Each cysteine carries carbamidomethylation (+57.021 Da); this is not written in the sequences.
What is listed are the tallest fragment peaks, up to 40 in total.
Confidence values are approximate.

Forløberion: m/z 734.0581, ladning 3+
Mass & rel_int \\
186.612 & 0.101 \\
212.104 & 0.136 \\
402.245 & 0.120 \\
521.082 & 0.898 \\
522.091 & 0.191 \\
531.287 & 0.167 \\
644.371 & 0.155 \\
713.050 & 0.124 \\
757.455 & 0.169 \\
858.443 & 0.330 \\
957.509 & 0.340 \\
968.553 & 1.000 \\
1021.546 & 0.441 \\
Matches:
* SFGRIPEAVQM(+15.99)PNLIEVQR, 0.90
Theoretical neutral mass: 2199.1470 Da | Explained intensity: 58% | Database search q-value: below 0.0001 | Species: Caulobacter vibrioides | Neutral mass: 2199.152 Da | Residues whose order the peaks leave open: S1-A8, Q10-M11, P12-N13, V17-R19
Annotated peaks:
ion	m/z
y3	402.25
y4	531.29
y5	644.37
y6	757.46
y8	968.55
b8	858.44
b9	957.51
int PN	212.10

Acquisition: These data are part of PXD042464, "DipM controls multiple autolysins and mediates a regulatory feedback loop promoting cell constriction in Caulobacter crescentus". Sample origin: Caulobacter vibrioides. Conditions of this sample: strain: NA1000 derivative; material: cells; extract: anti-FLAG co-immunoprecipitation after formaldehyde crosslinking. Protease used: trypsin. The peptide ions were fragmented by HCD; the mass spectrometer was Q Exactive Plus.